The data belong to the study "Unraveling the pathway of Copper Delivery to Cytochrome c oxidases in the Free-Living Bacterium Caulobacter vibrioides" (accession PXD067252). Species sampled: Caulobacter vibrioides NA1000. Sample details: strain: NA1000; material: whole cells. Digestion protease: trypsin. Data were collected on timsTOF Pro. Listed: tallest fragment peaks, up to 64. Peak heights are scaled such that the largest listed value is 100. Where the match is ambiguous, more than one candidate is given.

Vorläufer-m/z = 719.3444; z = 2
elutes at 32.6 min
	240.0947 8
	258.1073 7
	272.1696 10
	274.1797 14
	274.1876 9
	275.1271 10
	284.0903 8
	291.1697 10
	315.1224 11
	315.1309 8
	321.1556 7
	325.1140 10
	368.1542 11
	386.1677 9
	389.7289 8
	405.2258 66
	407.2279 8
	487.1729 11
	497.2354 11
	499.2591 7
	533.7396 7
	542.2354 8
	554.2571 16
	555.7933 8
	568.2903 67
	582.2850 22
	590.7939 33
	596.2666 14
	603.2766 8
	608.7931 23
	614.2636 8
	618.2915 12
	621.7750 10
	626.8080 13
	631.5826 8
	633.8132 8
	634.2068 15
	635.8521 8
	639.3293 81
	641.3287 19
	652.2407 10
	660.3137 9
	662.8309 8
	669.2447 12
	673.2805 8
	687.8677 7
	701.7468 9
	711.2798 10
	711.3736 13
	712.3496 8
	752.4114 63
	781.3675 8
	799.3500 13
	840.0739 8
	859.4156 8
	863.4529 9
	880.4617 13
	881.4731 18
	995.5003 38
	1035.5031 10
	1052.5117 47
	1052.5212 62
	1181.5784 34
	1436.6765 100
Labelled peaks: 240.0947 is b(3)-H2O; 258.1073 is b(3); 274.1876 is y(2); 315.1309 is int. DAQ; 368.1542 is b(4)-H2O; 386.1677 is b(4); 405.2258 is y(3); 568.2903 is y(4); 582.2850 is y(10)-NH3 2+; 590.7939 is y(10) 2+; 639.3293 is y(5); 669.2447 is b(7)-NH3; 752.4114 is y(6); 799.3500 is b(8); 863.4529 is y(7)-NH3; 880.4617 is y(7); 995.5003 is y(8); 1035.5031 is y(9)-NH3; 1052.5212 is y(9)
Assignment: ADAQGDQLAYMVR, probability 0.99
Calculated mass: 1436.6718 Da
Error: +1.7 ppm
Matched intensity: 47%
Backbone bonds with an ion: 9 of 12
Measured neutral mass: 1436.674 Da